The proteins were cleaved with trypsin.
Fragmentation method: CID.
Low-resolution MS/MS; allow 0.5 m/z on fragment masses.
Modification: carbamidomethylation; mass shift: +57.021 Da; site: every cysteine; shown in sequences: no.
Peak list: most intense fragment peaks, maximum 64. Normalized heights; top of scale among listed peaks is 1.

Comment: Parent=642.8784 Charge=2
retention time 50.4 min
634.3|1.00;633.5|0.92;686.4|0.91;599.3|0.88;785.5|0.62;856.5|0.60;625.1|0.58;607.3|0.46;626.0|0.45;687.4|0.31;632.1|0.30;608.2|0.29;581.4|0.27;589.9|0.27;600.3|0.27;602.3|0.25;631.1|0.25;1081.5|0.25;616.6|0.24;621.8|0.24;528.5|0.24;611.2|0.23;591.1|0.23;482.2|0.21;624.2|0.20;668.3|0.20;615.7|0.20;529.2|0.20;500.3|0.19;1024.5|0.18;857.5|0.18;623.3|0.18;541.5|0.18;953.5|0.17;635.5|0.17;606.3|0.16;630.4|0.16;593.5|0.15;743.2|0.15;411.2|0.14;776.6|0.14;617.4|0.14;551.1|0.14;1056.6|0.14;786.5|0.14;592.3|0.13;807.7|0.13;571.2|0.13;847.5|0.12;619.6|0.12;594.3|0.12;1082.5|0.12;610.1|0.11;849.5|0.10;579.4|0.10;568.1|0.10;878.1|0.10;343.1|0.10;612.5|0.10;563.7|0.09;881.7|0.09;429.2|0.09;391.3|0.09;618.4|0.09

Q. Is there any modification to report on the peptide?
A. None.

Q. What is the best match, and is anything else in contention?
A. VETVAVSPTILR, probability 99%

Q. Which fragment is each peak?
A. 686.4: y6; 785.5: y7; 856.5: y8; 1056.6: y10; 593.5: y11++; 429.2: b4; 500.3: b5; 411.2: b4-H2O; 482.2: b5-H2O; 668.3: b7-H2O; 581.4: y5-H2O or b6-H2O; 599.3: y5 or b6; 634.3: precursor-H2O++; 687.4: y6 isotope; 786.5: y7 isotope; 857.5: y8 isotope

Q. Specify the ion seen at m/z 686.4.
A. m/z 686.4 is assigned as y6, that is, the last 6 residues (SPTILR), charge 1+.

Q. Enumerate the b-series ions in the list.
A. b4 and b5.